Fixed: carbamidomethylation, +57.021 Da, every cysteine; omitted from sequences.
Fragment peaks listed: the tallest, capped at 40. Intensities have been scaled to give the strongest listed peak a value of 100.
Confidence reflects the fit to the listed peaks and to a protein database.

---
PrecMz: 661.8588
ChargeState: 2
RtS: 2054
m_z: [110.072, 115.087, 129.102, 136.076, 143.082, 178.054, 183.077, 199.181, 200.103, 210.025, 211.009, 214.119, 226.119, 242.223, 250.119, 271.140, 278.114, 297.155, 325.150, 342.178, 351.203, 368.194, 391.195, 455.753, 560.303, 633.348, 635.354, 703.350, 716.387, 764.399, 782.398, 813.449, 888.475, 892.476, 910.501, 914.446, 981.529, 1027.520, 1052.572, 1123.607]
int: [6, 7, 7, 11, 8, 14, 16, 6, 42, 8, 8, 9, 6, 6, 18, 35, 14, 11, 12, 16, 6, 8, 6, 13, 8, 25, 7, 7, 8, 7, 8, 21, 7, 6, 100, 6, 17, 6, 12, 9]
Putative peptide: AQAAAPPGVANVEK
Posterior probability: 99%
PTMs: none
Calculated monoisotopic mass: 1321.6990 Da
Error: +3.0 ppm
Matched intensity: 64%
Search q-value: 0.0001
Measured neutral mass: 1321.703 Da
Order taken from the database: A1-Q2, G8-V9, A10-K14
Ion assignments:
- y5, 560.303
- y7, 716.387
- y8, 813.449
- y9, 910.501
- y9²⁺, 455.753
- y10, 981.529
- y11, 1052.572
- y12, 1123.607
- b2, 200.103
- b3, 271.140
- b4, 342.178
- y1-H2O, 129.102
- y9-H2O, 892.476
- b2-NH3, 183.077
- b4-NH3, 325.150
- AA-CO internal, 115.087
- AA internal, 143.082
- NV internal, 214.119
- PPGV internal, 351.203

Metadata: Protease: trypsin. Tandem mass spectra were obtained on Q Exactive by means of HCD fragmentation.